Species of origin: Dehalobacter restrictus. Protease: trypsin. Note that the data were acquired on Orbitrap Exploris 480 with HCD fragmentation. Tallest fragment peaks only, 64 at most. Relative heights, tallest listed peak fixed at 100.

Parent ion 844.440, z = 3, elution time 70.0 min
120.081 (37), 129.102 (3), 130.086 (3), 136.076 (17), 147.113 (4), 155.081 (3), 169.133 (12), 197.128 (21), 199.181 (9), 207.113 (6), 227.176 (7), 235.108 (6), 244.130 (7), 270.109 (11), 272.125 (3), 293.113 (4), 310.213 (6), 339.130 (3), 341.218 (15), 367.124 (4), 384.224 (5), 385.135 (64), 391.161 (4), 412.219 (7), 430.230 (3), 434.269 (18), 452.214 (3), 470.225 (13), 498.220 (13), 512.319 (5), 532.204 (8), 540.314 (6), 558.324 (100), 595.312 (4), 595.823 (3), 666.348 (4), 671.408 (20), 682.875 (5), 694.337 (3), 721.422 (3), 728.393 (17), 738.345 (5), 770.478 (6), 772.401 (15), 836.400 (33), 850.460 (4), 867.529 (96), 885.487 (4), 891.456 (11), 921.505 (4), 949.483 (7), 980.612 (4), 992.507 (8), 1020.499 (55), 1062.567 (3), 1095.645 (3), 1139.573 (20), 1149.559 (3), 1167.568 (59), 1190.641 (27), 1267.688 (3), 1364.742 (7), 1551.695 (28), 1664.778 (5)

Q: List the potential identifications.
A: RELLSEYEFPGDDIPVIPGSGLK, firm, 99%

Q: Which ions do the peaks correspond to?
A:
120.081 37 F immonium
129.102 3 y1-H2O
130.086 3 y1-NH3
136.076 17 Y immonium
147.113 4 y1
155.081 3 PG internal
169.133 12 PV-CO internal
197.128 21 PV internal
199.181 9 LL-CO internal
207.113 6 unknown
227.176 7 LL internal
235.108 6 unknown
244.130 7 unknown
270.109 11 PGD internal
272.125 3 unknown
293.113 4 EY internal
310.213 6 IPV internal
339.130 3 unknown
341.218 15 unknown
367.124 4 unknown
384.224 5 unknown
385.135 64 PGDD internal
391.161 4 unknown
412.219 7 PGSGL internal
430.230 3 unknown
434.269 18 y9++
452.214 3 unknown
470.225 13 unknown
498.220 13 PGDDI internal
512.319 5 b4
532.204 8 unknown
540.314 6 y6-H2O
558.324 100 y6
595.312 4 unknown
595.823 3 unknown
666.348 4 unknown
671.408 20 y7
682.875 5 y14++
694.337 3 unknown
721.422 3 unknown
728.393 17 b6
738.345 5 unknown
770.478 6 y8
772.401 15 unknown
836.400 33 unknown
850.460 4 unknown
867.529 96 y9
885.487 4 unknown
891.456 11 b7
921.505 4 unknown
949.483 7 unknown
980.612 4 y10
992.507 8 a8
1020.499 55 b8
1062.567 3 unknown
1095.645 3 y11
1139.573 20 a9
1149.559 3 b9-H2O
1167.568 59 b9
1190.641 27 unknown
1267.688 3 y13
1364.742 7 y14
1551.695 28 b13
1664.778 5 b14

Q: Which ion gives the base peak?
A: It is y6 at m/z 558.324: the last 6 residues (PGSGLK), charge 1+.

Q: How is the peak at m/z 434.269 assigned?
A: m/z 434.269 represents y9++, namely the last 9 residues (PVIPGSGLK), charge 2+.

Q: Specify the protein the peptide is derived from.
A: Elongation factor Tu (tuf, A0A857DGL7), residues 155 to 177.